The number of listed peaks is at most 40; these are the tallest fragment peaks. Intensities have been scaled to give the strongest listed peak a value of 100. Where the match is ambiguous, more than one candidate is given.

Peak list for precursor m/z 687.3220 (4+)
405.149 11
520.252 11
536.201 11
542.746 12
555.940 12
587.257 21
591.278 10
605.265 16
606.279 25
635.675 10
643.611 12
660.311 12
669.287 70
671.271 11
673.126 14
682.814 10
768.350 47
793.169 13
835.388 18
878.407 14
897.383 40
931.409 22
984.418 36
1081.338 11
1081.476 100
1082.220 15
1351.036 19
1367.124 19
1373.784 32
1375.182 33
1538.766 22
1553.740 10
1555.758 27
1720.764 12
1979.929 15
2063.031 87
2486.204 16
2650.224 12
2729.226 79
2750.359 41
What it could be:
1. PFGCVTLGDKKNYNQPSEVTDRYD - 0.90
Monoisotopic mass: 2745.2704 Da; Explained intensity: 38%; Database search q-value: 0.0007; Organism: Mus musculus
Peak identities:
mz,ion
1081.476,y9+
669.287,y5+
768.350,y6+
897.383,y7+
984.418,y8+
587.257,b6-H2O+
605.265,b6+
660.311,b18+++
555.940,b15+++
520.252,int KNYN
405.149,b4+
682.814,precursor-H2O++++

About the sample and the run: Species of origin: Mus musculus. Enzyme field: none; sample not digested. The measurements were made on timsTOF Pro.